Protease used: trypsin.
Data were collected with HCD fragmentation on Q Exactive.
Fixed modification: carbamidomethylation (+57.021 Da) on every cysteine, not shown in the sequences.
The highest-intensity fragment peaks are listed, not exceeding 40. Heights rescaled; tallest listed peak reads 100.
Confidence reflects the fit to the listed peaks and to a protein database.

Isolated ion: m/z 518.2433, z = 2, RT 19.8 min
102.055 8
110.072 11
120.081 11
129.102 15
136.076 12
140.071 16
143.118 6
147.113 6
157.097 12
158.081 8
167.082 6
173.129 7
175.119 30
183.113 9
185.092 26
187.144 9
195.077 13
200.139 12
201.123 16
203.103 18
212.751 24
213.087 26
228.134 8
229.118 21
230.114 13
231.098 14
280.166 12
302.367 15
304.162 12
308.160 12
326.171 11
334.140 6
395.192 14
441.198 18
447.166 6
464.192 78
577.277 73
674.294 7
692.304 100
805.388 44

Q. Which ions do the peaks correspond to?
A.
y1 +R	175.119
y2 +E	304.162
y3 +C	464.192
y4 +I	577.277
y5 +D	692.304
y6 +L	805.388
b2 +ET	231.098
y3-NH3	447.166
y5-H2O	674.294
b2-H2O	213.087
b3-H2O	326.171
b4-H2O	441.198
a1	102.055
a2	203.103
LD-CO internal	201.123
LD internal	229.118

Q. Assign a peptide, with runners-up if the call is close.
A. ETLDICER 99%

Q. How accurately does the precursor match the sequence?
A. Computed m/z 518.2424, giving +1.7 ppm error.

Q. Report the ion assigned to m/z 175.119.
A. The ion y1 gives the peak at m/z 175.119; it corresponds to the last residue (R), charge 1+.